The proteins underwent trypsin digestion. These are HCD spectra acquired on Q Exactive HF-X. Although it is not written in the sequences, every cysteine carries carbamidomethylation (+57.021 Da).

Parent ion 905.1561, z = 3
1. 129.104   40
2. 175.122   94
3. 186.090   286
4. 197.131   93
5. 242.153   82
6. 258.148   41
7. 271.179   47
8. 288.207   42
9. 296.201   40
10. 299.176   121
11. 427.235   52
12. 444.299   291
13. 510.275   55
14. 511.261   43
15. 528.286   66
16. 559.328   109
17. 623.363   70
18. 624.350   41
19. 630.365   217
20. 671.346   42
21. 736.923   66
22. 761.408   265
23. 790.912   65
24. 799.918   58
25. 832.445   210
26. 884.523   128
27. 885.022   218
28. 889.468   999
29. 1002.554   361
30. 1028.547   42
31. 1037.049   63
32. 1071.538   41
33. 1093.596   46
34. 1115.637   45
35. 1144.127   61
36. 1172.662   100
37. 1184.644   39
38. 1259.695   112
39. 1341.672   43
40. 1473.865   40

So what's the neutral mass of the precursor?
Result 2712.446 Da; calc: (m/z − 1.00728) × 3.

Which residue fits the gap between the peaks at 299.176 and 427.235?
A difference of 128.059 is observed; it matches glutamine (Q), residue mass 128.059.

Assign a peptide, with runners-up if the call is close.
  ANIQTIEAEKDQLSGLLGAMADGVIR, confident, 99%

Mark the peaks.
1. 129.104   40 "?"
2. 175.122   94 "y1"
3. 186.090   286 "b2"
4. 197.131   93 "?"
5. 242.153   82 "int IQ"
6. 258.148   41 "int EK"
7. 271.179   47 "a3"
8. 288.207   42 "y2"
9. 296.201   40 "?"
10. 299.176   121 "b3"
11. 427.235   52 "b4"
12. 444.299   291 "y4"
13. 510.275   55 "b5-H2O"
14. 511.261   43 "b5-NH3"
15. 528.286   66 "b5"
16. 559.328   109 "y5"
17. 623.363   70 "b6-H2O"
18. 624.350   41 "b6-NH3"
19. 630.365   217 "y6"
20. 671.346   42 "b12++"
21. 736.923   66 "?"
22. 761.408   265 "y7"
23. 790.912   65 "b15-H2O++"
24. 799.918   58 "b15++"
25. 832.445   210 "y8"
26. 884.523   128 "?"
27. 885.022   218 "?"
28. 889.468   999 "y9"
29. 1002.554   361 "y10"
30. 1028.547   42 "?"
31. 1037.049   63 "y20++"
32. 1071.538   41 "?"
33. 1093.596   46 "y21++"
34. 1115.637   45 "y11"
35. 1144.127   61 "y22++"
36. 1172.662   100 "y12"
37. 1184.644   39 "?"
38. 1259.695   112 "y13"
39. 1341.672   43 "b12"
40. 1473.865   40 "?"